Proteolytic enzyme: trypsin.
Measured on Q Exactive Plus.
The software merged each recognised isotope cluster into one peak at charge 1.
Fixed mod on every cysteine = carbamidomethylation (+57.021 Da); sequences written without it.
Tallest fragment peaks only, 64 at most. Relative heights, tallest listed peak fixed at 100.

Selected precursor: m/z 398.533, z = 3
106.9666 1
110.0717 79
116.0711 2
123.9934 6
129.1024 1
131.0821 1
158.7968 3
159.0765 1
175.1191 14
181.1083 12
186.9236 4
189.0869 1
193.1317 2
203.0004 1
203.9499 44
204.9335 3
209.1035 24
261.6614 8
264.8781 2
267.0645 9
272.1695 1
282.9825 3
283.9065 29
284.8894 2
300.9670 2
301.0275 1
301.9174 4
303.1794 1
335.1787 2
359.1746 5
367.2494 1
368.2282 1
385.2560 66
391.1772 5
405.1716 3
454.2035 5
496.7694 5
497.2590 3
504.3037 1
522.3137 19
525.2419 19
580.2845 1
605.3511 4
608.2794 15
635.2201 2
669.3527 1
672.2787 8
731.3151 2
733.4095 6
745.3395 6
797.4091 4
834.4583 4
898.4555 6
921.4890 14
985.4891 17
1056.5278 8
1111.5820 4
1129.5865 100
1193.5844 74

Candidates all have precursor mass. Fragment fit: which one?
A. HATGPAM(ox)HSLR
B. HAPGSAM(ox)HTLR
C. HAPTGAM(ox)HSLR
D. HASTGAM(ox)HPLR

Result: D, HASTGAM(ox)HPLR. b and y ions matched in the spectrum: 4 for A, 4 for B, 4 for C and 16 for D.

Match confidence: high, 99%
Fragment ions: 175.1191 y1, 385.2560 y3, 193.1317 y3^2+, 522.3137 y4, 261.6614 y4^2+, 669.3527 y5, 335.1787 y5^2+, 797.4091 y7, 898.4555 y8, 985.4891 y9, 1056.5278 y10, 209.1035 b2, 454.2035 b5, 525.2419 b6, 672.2787 b7, 405.1716 b8^2+, 368.2282 y3-17, 504.3037 y4-18, 605.3511 y5-64, 303.1794 y5-64^2+, 733.4095 y7-64, 834.4583 y8-64, 921.4890 y9-64, 608.2794 b7-64, 745.3395 b8-64, 181.1083 a2, 1193.5844 prec, 131.0821 int. AS-28, 159.0765 int. AS, 189.0869 int. ST, 110.0717 imm(H)